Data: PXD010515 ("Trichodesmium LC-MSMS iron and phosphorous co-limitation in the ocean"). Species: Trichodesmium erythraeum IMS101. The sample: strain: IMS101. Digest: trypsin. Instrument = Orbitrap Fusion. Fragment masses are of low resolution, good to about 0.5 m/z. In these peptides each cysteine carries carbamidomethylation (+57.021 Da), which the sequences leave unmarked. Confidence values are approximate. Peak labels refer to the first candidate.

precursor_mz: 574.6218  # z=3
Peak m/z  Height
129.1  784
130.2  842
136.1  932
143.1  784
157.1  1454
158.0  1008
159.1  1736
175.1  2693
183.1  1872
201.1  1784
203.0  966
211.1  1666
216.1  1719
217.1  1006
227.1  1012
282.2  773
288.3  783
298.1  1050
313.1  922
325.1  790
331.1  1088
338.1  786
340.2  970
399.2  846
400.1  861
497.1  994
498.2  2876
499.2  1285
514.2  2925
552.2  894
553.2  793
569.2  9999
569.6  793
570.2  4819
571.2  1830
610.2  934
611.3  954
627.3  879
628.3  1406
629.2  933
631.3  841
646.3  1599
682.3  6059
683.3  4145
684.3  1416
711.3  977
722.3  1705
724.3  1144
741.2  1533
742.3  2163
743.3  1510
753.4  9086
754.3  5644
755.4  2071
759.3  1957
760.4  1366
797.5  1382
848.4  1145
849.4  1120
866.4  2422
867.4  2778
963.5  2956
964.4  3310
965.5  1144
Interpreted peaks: 175.1 (y1) | 338.1 (y2) | 498.2 (y3) | 569.2 (y4) | 682.3 (y5) | 753.4 (y6) | 866.4 (y7) | 963.5 (y8) | 203.0 (b2) | 646.3 (b6) | 759.3 (b7) | 552.2 (y4-NH3) | 514.2 (b5-NH3) | 628.3 (b6-H2O) | 136.1 (immonium Y) | 499.2 (y3+i) | 754.3 (y6+i)
Matches:
1) DSLNTDLPLAIACYR - 0.99
PTMs: only the fixed ones; Chemical formula: C74H120N20O25S; Theoretical neutral mass: 1720.8454 Da; Mass error: -1.1 ppm; Intensity explained: 45%; Cleavages seen: 10 of 14; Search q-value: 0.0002; Protein's organism: Trichodesmium erythraeum; Observed mass: 1720.844 Da